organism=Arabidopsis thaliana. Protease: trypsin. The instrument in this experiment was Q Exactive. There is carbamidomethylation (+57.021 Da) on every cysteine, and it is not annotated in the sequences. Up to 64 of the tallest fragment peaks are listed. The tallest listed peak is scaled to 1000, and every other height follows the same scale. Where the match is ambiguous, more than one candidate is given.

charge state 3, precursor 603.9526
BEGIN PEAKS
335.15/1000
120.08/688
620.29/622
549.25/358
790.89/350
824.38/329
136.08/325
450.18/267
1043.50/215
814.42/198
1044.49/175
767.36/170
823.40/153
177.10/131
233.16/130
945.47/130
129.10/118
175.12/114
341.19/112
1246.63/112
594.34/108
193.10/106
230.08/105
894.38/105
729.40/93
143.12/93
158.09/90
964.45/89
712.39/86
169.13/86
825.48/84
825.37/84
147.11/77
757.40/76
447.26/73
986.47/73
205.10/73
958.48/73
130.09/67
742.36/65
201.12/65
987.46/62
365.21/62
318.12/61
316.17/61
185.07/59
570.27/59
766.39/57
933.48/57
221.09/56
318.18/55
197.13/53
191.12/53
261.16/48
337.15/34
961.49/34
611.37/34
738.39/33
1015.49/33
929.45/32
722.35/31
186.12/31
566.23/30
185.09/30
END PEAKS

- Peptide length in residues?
  17 amino acid residues.

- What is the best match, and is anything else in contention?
  GGDPSRPVGYGFAVDCR - 0.99

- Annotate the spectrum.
  - 335.15: y2
- 120.08: imm(F)
- 620.29: y5
- 549.25: y4
- 790.89: y14²⁺
- 824.38: y7
- 136.08: imm(Y)
- 450.18: y3
- 1043.50: b11
- 767.36: y6
- 823.40: b9
- 177.10: GF-CO internal
- 175.12: y1
- 594.34: PSRPVG internal
- 193.10: GY-CO internal
- 230.08: b3
- 158.09: y1-NH3
- 169.13: PV-CO internal
- 986.47: b10
- 205.10: GF internal
- 958.48: a10
- 742.36: y13²⁺
- 318.12: y2-NH3
- 570.27: b6
- 766.39: b8
- 221.09: GY internal
- 318.18: FAV internal
- 197.13: PV internal
- 738.39: a8
- 185.09: PS internal

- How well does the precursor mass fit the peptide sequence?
  +5.3 ppm, based on a calculated m/z of 603.9494.

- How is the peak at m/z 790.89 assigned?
  m/z 790.89, ion y14²⁺, the last 14 residues (PSRPVGYGFAVDCR), charge 2+.